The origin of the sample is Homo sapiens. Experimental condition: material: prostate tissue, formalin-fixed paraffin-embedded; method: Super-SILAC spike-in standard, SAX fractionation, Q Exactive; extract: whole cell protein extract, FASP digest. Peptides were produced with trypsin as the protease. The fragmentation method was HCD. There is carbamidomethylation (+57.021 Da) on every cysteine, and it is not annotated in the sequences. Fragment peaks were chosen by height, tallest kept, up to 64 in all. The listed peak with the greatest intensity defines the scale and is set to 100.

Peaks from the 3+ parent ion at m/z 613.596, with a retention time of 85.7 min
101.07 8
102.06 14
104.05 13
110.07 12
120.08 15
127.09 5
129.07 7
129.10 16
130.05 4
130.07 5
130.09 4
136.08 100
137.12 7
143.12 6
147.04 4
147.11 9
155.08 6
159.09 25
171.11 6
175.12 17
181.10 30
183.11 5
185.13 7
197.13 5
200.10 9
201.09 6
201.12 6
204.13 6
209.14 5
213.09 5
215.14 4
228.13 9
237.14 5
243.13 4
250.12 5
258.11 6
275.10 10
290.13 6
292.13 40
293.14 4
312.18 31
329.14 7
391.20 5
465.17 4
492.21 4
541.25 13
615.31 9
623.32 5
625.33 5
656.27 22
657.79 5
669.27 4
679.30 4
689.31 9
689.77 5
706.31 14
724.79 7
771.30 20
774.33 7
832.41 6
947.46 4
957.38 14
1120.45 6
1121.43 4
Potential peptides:
1. YQVAGAEYWDN(+0.98)NDHR [probable]
Molecular formula: C80H107N23O28
Calculated monoisotopic mass: 1837.7656 Da
Bonds covered: 9 of 14
Taxon: Homo sapiens
Order taken from the database: Y1-Q2, A4-E7, N12-D13
Marked peaks: immonium Q = 101.07, immonium E = 102.06, immonium H = 110.07, int AG = 129.07, immonium Y = 136.08, int VA-CO = 143.12, immonium W = 159.09, int VA = 171.11, y1 = 175.12, int AGA = 200.10, int AE = 201.09, int QV = 228.13, int GAE = 258.11, b2-NH3 = 275.10, b2 = 292.13, y2 = 312.18, int AGAE = 329.14, b3 = 391.20, y4 = 541.25, y5 = 656.27, y12++ = 724.79, y6 = 771.30, y13++ = 774.33, y7 = 957.38, y8 = 1120.45